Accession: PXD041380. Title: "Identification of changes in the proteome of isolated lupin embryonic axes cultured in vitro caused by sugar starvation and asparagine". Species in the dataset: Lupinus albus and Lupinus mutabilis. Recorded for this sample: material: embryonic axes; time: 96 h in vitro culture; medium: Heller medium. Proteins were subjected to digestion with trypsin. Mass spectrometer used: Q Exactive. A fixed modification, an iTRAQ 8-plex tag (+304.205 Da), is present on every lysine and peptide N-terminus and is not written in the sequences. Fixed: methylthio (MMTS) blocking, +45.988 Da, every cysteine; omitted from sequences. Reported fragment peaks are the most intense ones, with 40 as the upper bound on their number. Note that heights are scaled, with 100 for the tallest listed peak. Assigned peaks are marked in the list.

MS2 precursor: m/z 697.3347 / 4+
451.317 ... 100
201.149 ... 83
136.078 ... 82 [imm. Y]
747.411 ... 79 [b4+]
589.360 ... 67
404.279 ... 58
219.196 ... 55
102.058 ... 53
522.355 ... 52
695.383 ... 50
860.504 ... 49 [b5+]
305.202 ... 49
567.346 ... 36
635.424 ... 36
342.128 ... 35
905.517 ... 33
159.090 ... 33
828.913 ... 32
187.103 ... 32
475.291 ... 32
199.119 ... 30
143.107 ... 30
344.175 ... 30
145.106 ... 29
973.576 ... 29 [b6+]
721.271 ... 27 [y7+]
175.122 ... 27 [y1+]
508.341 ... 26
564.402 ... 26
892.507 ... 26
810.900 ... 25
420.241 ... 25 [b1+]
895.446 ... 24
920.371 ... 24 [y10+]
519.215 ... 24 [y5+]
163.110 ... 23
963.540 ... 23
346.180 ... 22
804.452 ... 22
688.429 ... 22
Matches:
  DLVDILYAENGPDFGAASDGDGDR | probable
Mods: only the fixed ones | Chemical formula: C112[13C]7H180N31[15N]O45 | Calculated mass: 2785.2986 Da | Share of listed intensity explained: 23% | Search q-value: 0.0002 | Source protein: phosphoglucomutase (alpha-D-glucose-1,6-bisphosphate-dependent) (LLUT_LOCUS1792, A0AAV1VV32) | Neutral mass: 2785.310 Da | Stretches of unproven order: L2-D4, Y7-F14, G15-A17, S18-D19, G20-D23